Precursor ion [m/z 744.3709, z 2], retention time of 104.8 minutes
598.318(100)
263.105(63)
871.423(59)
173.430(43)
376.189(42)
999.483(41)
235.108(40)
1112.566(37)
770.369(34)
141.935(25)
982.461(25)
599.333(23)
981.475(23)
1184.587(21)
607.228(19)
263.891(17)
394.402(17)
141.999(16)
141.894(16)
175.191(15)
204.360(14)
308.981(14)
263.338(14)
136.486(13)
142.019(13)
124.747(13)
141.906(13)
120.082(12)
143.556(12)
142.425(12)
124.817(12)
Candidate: DFIIQTGDPTGTGR[Label:13C(6)15N(4)]
Reliability: highly likely, 90%
Theoretical neutral mass: 1486.7291 Da
Precursor error: -1.3 ppm
Backbone bonds with an ion: 6 of 13
Protein match: Peptidyl-prolyl cis-trans isomerase-like 4 (PPIL4, Q8WUA2)
Protein positions: 48-61
Protein's organism: Homo sapiens
Labelled peaks: [(120.082, "immonium F"), (235.108, "a_2"), (263.105, "b_2"), (376.189, "b_3"), (598.318, "y_6"), (770.369, "y_8"), (871.423, "y_9"), (981.475, "y_10-H2O"), (982.461, "y_10-NH3"), (999.483, "y_10"), (1112.566, "y_11")]

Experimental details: Material from Homo sapiens was analysed. Sample details: strain: HEK293T; material: cells; extract: FLAG pull-down of PP7-tagged RNA. Peptides were generated by digestion with trypsin. For these measurements the instrument was Orbitrap Fusion and fragmentation was done by HCD.